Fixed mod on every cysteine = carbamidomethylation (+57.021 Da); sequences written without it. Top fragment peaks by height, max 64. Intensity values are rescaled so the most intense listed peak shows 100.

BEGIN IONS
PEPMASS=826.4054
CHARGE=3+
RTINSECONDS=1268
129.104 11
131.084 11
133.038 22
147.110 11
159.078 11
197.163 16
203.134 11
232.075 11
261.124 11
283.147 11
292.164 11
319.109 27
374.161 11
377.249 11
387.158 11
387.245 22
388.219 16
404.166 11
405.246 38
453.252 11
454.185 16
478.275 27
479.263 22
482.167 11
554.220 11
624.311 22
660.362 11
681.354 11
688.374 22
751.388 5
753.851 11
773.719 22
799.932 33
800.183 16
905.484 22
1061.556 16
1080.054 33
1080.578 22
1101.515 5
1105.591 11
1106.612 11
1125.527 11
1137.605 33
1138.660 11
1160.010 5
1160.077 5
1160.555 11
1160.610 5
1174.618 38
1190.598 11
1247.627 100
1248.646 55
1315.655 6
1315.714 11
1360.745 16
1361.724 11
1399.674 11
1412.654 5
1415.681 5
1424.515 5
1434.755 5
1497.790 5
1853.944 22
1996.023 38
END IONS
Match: SACYAALQDHENVIKDTTEAIK
Match confidence: 90%
Calculated monoisotopic mass: 2476.1904 Da
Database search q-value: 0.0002
Neutral mass: 2476.194 Da
Identified fragments: 129.104 [y1-H2O]; 131.084 [a2]; 147.110 [y1]; 159.078 [b2]; 319.109 [b3]; 453.252 [y8++]; 482.167 [b4]; 773.719 [y20+++]; 905.484 [y8]; 1080.054 [y19++]; 1160.077 [y20++]; 1360.745 [y12]; 1497.790 [y13]; 1853.944 [y16]; 1996.023 [y18]

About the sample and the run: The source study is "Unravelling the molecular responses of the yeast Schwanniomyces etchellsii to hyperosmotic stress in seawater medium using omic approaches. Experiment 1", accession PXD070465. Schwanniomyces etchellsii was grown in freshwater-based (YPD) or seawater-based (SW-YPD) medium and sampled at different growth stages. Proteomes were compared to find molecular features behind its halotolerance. Experimental condition: organism: Schwanniomyces etchellsii; strain: CECT 11406; material: yeast cells. The protease used was trypsin. The experiment used TripleTOF 6600+ as its mass spectrometer.